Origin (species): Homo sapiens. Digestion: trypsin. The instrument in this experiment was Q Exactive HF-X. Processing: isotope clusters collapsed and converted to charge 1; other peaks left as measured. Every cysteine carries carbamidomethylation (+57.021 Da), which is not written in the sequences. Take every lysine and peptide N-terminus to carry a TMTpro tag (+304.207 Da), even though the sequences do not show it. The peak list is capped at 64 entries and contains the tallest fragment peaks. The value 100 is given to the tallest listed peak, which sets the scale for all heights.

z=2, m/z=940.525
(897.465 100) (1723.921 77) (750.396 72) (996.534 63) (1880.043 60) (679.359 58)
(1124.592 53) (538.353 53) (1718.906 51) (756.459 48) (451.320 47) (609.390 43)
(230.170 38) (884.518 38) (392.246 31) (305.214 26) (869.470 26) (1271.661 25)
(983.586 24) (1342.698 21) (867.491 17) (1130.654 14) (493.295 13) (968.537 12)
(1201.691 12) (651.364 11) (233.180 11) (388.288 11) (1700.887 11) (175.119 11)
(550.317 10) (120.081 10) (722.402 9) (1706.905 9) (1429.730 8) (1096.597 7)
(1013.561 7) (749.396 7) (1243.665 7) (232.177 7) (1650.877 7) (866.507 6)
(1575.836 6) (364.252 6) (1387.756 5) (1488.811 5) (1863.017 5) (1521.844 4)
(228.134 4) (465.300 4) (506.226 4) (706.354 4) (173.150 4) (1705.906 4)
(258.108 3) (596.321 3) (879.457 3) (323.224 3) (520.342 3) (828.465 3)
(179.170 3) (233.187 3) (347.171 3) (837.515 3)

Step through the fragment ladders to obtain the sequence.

At charge 2+, a precursor m/z of 940.525 gives a neutral mass of 1879.035 Da.

y series | from C-terminus | start H2O + H+ (19.018):
y1 451.320: +432.302 = K(+304.21)
y2 538.353: +87.033 = S
y3 609.390: +71.037 = A
y4 756.459: +147.069 = F
y5 884.518: +128.059 = Q
y6 983.586: +99.068 = V
y7 1130.654: +147.068 = F
y8 1201.691: +71.037 = A
y? 1387.756: +186.065 = possibly W, or A + D, or E + G (order not shown)
y? 1488.811: +101.055 = T
Final y -> MH+: 391.23 = S with the terminal +304.21

Starting from a proton (1.007), the b series reads from the N-terminus:
b1 392.246: +391.239 = S with the terminal +304.21
b2 493.295: +101.049 = T
b3 550.317: +57.022 = G
b4 679.359: +129.042 = E
b5 750.396: +71.037 = A
b6 897.465: +147.069 = F
b7 996.534: +99.069 = V
b8 1124.592: +128.058 = Q
b9 1271.661: +147.069 = F
b10 1342.698: +71.037 = A
b11 1429.730: +87.032 = S
Remaining mass between the last b ion and MH+ - H2O: 432.30 = K(+304.21)

STGEAFVQFASK, calculated mass 1879.034 Da, is the peptide that was matched.

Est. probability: 0.99
Fragment annotation: 120.08 -> immonium F, 228.13 -> int. VQ, 258.11 -> int. GEA, 305.21 -> cleaved tag, 347.17 -> int. QFA, 364.25 -> a1, 392.25 -> b1, 451.32 -> y1, 465.30 -> a2, 493.30 -> b2, 520.34 -> y2-H2O, 538.35 -> y2, 550.32 -> b3, 609.39 -> y3, 651.36 -> a4, 679.36 -> b4, 722.40 -> a5, 750.40 -> b5, 756.46 -> y4, 866.51 -> y5-H2O, 867.49 -> y5-NH3, 869.47 -> a6, 879.46 -> b6-H2O, 884.52 -> y5, 897.47 -> b6, 968.54 -> a7, 983.59 -> y6, 996.53 -> b7, 1096.60 -> a8, 1124.59 -> b8, 1130.65 -> y7, 1201.69 -> y8, 1243.67 -> a9, 1271.66 -> b9, 1342.70 -> b10, 1387.76 -> y10, 1429.73 -> b11, 1488.81 -> y11, 1880.04 -> parent